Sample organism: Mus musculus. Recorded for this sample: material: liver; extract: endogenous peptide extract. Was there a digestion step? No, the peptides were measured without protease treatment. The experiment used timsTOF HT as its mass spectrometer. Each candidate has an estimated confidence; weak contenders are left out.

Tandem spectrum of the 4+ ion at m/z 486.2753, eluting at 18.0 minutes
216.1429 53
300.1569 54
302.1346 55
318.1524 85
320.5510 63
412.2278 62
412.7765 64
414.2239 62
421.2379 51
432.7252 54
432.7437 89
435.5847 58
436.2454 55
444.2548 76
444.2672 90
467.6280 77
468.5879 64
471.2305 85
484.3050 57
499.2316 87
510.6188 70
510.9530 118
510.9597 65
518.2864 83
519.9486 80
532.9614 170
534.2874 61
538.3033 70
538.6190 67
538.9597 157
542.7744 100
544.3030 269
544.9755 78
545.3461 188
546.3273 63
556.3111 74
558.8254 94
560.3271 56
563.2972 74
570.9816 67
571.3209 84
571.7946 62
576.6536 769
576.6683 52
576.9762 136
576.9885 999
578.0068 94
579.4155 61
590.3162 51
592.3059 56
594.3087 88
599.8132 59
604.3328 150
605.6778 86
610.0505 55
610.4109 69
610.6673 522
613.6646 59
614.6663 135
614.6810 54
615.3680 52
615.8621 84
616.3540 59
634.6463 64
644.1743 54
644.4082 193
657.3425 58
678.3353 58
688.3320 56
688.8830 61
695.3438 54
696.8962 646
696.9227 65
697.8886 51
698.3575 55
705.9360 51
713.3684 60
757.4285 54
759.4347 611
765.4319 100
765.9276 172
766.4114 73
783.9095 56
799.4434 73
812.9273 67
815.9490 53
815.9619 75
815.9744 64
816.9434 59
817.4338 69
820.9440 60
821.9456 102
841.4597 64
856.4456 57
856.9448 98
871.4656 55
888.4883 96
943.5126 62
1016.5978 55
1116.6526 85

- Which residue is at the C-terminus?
  K, lysine.

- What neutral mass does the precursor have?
  From (m/z − 1.00728) × 4 we get 1941.072 Da.

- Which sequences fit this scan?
  1. LTPTHYLTKQDVERLK: almost certain

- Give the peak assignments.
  [(576.99, "y14+++ iso1"), (576.65, "y14+++"), (696.90, "y11++"), (759.43, "y6"), (544.30, "y13+++"), (644.41, "y5"), (545.35, "y4"), (765.93, "y12++ iso1"), (510.95, "y12+++ iso1"), (765.43, "y12++"), (558.83, "y9++"), (432.74, "y14++++"), (499.23, "PTHY internal"), (1116.65, "y9"), (444.25, "y7++"), (510.62, "y12+++"), (713.37, "b6"), (300.16, "TPT internal"), (695.34, "b6-H2O"), (815.95, "y13++"), (615.37, "y10++")]